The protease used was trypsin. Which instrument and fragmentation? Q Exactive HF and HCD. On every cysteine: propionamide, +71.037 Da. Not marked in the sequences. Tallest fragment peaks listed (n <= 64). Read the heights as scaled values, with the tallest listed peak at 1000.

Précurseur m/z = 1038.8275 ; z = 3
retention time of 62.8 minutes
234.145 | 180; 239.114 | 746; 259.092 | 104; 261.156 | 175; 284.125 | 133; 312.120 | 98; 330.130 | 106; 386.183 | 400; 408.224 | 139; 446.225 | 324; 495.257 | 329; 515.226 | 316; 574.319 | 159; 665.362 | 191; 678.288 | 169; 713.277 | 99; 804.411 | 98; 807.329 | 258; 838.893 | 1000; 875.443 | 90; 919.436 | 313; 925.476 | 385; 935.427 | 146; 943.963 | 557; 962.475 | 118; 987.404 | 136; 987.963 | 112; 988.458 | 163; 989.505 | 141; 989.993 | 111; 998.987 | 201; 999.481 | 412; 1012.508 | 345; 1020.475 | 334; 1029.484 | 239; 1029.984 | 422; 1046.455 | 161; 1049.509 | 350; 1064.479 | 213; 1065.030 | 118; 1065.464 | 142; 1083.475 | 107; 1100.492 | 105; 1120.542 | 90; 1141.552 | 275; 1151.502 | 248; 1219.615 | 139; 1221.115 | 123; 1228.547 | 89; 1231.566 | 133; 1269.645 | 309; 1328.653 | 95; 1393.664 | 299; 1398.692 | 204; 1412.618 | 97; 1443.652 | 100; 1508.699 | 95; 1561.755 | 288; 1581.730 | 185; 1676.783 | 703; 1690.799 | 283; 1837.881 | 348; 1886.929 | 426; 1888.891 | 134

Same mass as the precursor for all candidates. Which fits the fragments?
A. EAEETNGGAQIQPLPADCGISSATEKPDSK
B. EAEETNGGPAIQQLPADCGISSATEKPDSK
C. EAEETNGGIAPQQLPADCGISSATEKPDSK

Choice A, EAEETNGGAQIQPLPADCGISSATEKPDSK.

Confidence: 99%
Fragment matches: y16^2+ at 838.893, y16 at 1676.783, y18^2+ at 943.963, y18 at 1886.929, y19-17^2+ at 999.481, y10 at 1049.509, y4 at 446.225, y13 at 1393.664, y19-18^2+ at 998.987, y2 at 234.145, y5 at 574.319, y12 at 1219.615, b10 at 987.404, int PAD at 284.125, y24^2+ at 1221.115, y9 at 962.475, b3 at 330.130, b11 at 1100.492, int EE at 259.092, b7-18 at 713.277, y7 at 804.411, b3-18 at 312.120, y14 at 1508.699, y26^2+ at 1328.653, y8 at 875.443, b12 at 1228.547